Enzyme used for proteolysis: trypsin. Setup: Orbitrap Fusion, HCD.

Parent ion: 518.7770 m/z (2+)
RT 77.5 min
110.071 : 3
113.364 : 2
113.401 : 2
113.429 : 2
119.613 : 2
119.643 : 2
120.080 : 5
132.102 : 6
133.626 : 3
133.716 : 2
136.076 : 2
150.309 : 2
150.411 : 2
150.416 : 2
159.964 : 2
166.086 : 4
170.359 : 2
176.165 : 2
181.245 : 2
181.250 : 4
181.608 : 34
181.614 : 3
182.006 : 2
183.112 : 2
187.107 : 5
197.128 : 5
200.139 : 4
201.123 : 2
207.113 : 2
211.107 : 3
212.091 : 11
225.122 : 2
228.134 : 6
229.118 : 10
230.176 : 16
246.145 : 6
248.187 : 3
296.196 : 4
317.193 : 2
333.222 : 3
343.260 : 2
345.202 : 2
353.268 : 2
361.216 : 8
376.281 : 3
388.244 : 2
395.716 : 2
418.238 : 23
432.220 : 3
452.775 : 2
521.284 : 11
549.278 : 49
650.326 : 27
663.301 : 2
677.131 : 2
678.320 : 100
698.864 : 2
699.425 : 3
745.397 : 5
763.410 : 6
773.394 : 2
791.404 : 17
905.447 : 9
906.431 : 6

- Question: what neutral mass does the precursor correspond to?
  Taking the proton mass 1.00728 off the m/z and then multiplying by 2 gives 1035.539 Da.

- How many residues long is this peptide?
  7 residues.

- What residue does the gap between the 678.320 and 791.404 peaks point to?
  gap=113.084; residue=leucine or isoleucine (L/I); residue mass=113.084

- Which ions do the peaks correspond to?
  132.10 (y1); 228.13 (y2-H2O); 229.12 (y2-NH3); 246.15 (y2); 333.22 (a1); 361.22 (b1); 418.24 (b2); 521.28 (a3); 549.28 (b3); 650.33 (a4); 678.32 (b4); 763.41 (a5); 773.39 (b5-H2O); 791.40 (b5); 905.45 (b6)

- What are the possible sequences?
  [+229.1629]-MGMELNL (confidence 0.98)

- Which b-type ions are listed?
  b1, b2, b3, b4, b5 and b6.

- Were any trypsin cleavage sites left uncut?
  No.

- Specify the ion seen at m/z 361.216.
  m/z 361.216 is labelled b1, which refers to the first residue (M), charge 1+.

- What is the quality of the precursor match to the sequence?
  The mass error is +9.5 ppm, as the calculated m/z is 518.7721.